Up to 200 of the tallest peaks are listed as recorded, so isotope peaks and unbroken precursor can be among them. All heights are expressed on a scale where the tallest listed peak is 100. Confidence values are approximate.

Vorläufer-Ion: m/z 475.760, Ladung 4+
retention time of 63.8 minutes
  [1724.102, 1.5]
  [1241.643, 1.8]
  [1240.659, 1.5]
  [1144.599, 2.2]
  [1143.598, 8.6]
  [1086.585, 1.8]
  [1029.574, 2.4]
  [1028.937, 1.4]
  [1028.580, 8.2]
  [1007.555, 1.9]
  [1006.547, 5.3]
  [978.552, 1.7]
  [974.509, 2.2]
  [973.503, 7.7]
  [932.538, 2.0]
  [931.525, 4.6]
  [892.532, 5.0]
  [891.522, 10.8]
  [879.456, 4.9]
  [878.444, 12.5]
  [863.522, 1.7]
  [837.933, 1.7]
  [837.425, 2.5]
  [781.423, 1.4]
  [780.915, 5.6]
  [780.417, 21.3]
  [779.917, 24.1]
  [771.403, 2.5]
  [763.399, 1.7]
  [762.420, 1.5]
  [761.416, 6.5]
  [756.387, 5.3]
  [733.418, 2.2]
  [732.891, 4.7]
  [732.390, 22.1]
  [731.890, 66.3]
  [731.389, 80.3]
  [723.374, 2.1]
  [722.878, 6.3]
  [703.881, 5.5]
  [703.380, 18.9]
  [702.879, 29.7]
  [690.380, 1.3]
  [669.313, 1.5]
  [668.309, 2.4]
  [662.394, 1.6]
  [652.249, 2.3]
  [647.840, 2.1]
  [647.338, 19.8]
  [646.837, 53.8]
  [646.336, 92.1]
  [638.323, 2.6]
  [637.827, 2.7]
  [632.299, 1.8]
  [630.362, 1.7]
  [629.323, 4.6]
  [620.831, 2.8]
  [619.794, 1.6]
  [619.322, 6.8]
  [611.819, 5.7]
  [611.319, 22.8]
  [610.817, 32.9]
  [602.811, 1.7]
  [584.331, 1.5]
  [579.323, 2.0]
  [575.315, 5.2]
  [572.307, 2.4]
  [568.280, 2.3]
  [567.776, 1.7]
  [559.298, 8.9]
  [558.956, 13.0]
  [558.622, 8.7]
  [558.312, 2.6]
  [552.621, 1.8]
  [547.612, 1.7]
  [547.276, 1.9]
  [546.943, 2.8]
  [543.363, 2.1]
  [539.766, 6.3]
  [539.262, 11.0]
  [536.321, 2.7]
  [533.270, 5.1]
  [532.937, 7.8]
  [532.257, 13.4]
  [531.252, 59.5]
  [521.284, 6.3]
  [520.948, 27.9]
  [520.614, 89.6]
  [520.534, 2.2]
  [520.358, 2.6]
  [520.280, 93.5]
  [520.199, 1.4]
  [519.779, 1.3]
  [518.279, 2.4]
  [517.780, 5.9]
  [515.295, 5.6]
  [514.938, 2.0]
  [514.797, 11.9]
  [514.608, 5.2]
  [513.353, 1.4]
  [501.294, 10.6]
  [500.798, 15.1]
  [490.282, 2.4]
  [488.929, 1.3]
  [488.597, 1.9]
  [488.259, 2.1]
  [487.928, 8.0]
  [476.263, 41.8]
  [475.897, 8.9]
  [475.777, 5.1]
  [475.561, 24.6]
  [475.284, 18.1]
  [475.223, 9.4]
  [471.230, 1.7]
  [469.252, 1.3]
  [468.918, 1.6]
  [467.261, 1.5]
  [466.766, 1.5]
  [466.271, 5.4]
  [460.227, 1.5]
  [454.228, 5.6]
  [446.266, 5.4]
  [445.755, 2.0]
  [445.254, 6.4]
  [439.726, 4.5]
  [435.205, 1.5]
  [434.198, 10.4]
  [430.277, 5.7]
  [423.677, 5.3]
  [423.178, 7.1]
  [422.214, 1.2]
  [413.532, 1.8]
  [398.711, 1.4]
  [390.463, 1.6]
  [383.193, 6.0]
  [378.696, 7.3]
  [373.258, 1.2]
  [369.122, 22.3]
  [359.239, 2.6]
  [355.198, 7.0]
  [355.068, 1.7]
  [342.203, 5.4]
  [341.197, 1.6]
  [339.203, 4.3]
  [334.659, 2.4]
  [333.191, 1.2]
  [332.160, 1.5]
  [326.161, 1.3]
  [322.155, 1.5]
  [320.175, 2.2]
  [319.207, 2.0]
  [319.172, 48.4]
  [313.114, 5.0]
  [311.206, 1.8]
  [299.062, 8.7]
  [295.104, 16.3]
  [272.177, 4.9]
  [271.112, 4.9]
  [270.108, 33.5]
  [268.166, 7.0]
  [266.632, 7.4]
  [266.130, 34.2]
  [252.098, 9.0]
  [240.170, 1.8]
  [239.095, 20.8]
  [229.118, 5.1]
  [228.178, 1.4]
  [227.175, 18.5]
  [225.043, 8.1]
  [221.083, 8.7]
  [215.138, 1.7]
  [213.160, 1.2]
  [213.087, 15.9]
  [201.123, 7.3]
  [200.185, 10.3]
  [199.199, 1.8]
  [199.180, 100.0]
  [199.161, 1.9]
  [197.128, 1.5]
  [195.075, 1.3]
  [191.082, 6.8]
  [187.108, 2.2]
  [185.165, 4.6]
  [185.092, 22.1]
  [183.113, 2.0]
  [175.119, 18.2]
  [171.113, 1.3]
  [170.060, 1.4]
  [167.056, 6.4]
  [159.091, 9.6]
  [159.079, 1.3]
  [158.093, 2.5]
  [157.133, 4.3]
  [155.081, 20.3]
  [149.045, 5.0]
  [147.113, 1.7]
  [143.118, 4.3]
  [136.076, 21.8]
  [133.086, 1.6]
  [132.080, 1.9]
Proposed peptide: LIDPGLAWRPLHPDGSR
P(correct): 99%
Modified residues: none | Matched intensity: 68% | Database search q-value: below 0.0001 | Protein: Probable nicotinate-nucleotide pyrophosphorylase [carboxylating] (Pden_4430, A1BAF0) | Organism: Paracoccus denitrificans
Fragment assignments: a2 (199.180), y14^3+ (520.280), y11^2+ (646.336), y14^3+ M+1 (520.614), y13^2+ (731.389), y13^2+ M+1 (731.890), y5 (531.252), y11^2+ M+1 (646.837), y3 (319.172), y5^2+ (266.130), int DPG (270.108), y10^2+ (610.817), y12^2+ (702.879), y14^3+ M+2 (520.948), y14^2+ (779.917), y10^2+ M+1 (611.319), int DP-CO (185.092), y13^2+ M+2 (732.390), y14^2+ M+1 (780.417), int PG (155.081), y11^2+ M+2 (647.338), y12^2+ M+1 (703.380), b2 (227.175), y1 (175.119), int DP (213.087), y5 M+1 (532.257), y15^3+ M+1 (558.956), y8 (878.444), y4 (434.198), a2 M+1 (200.185), imm W (159.091), y15^3+ (558.622), y13^3+ (487.928), y5^2+ M+1 (266.632), int ID-CO (201.123), int PGL (268.166), int PLHP (445.254), y13-NH3^2+ (722.878), y14^3+ M+3 (521.284), int IDPG (383.193), y9^2+ (517.780), y10^2+ M+2 (611.819), y14^2+ M+2 (780.915), y12^2+ M+2 (703.881), b3 (342.203), int ID (229.118), int DPG M+1 (271.112), y13^2+ M+3 (732.891), y8^2+ (439.726), int GL-CO (143.118), int PGLA (339.203), y11-NH3^2+ (637.827), y1-NH3 (158.093), y15^2+ (837.425), y14-NH3^2+ (771.403), y6 (668.309), y9^2+ M+1 (518.279), y6^2+ (334.659), y3 M+1 (320.175), y13^3+ M+1 (488.259), y13-NH3^2+ M+1 (723.374), y11^2+ M+3 (647.840), y13^3+ M+2 (488.597), y15^2+ M+1 (837.933), y12^3+ (468.918), y14^4+ (390.463), y4 M+1 (435.205), y6 M+1 (669.313), b2 M+1 (228.178), y14^2+ M+3 (781.423), y13^3+ M+3 (488.929), int GL (171.113), y12^3+ M+1 (469.252)

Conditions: The sample originates from Paracoccus denitrificans SD1. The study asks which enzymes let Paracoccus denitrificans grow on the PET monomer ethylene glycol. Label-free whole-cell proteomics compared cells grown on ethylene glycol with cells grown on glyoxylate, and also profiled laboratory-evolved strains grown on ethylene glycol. Experimental condition: material: cells. Digest: trypsin. Spectra were recorded on Orbitrap Exploris 480 using HCD fragmentation.